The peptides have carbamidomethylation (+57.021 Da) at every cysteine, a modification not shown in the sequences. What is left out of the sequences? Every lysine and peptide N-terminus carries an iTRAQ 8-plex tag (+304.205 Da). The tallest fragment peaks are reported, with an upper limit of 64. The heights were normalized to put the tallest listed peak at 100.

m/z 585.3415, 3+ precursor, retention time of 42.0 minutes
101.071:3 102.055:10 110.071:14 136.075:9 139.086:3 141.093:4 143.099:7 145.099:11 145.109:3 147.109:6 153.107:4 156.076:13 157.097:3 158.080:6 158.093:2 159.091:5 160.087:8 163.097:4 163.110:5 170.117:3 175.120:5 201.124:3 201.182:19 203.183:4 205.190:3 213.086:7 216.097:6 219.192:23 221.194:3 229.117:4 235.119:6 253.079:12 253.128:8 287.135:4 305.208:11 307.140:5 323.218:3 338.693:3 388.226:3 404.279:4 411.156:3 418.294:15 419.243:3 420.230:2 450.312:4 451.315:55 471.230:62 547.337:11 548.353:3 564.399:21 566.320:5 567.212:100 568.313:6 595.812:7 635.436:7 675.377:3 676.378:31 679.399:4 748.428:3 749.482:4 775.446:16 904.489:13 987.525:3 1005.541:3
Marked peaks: 451.315 y1 +K, 564.399 y2 +L, 635.436 y3 +A, 749.482 y4 +N, 418.294 b1 +L, 547.337 b2 +E, 676.378 b3 +E, 775.446 b4 +V, 904.489 b5 +E, 1005.541 b6 +T, 987.525 b6-H2O, 287.135 internal TNA, 102.055 imm. E
Proposed peptides:
  LEEVETNALK, 0.99
PTMs: only the fixed ones
Molecular formula: C63[13C]14H132N18[15N]2O25
Mass error: -3.2 ppm
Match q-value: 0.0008

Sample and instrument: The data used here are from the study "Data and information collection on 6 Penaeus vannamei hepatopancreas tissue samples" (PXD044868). This one is from Penaeus vannamei. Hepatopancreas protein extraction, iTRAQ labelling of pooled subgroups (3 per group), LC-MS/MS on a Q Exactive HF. Sample details: material: hepatopancreas; treatment: white spot syndrome virus infection; time: 12 h post infection. Proteins were subjected to digestion with trypsin. The instrument in this experiment was Q Exactive HF.